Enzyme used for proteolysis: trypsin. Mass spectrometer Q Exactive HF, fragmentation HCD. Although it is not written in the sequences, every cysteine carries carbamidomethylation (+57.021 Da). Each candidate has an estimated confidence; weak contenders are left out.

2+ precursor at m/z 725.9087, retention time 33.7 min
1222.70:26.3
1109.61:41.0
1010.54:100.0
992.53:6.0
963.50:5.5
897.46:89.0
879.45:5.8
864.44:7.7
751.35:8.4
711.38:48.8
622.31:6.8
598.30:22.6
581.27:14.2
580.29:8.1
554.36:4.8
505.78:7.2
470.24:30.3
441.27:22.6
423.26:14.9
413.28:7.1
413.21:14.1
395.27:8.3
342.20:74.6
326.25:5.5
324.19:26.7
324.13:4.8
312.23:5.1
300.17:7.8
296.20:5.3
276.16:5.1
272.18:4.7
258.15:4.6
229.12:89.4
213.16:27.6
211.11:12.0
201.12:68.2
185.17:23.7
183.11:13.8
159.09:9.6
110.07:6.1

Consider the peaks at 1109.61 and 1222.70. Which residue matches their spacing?
It works out to 113.09, which fits leucine or isoleucine (L/I) (residue mass 113.08).

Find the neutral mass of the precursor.
The m/z less the proton mass (1.00728), all multiplied by 2, is 1449.803 Da.

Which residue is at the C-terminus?
Lysine, symbol K.

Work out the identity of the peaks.
immonium H (110.07), immonium W (159.09), internal-VL-CO (185.17), a2 (201.12), b2-H2O (211.11), internal-VL (213.16), b2 (229.12), y2-H2O (258.15), internal-LW-CO (272.18), y2 (276.16), internal-LW (300.17), internal-VLV (312.23), internal-GHE (324.13), b3-H2O (324.19), internal-LVL (326.25), b3 (342.20), y3 (413.21), a4 (413.28), b4-H2O (423.26), b4 (441.27), y4 (470.24), y8++ (505.78), b5 (554.36), y5-H2O (580.29), y5-NH3 (581.27), y5 (598.30), y6 (711.38), y7-H2O (879.45), y7 (897.46), y8-H2O (992.53), y8 (1010.54), y9 (1109.61), y10 (1222.70)

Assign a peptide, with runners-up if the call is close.
#1 EVLVLWLQGHEK (almost certain)

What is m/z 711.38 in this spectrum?
Identity of m/z 711.38: y6 - the last 6 residues (LQGHEK), charge 1+.

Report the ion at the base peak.
Peak m/z 1010.54 -> y8: the last 8 residues (LWLQGHEK), charge 1+.

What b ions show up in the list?
b2, b3, b4 and b5.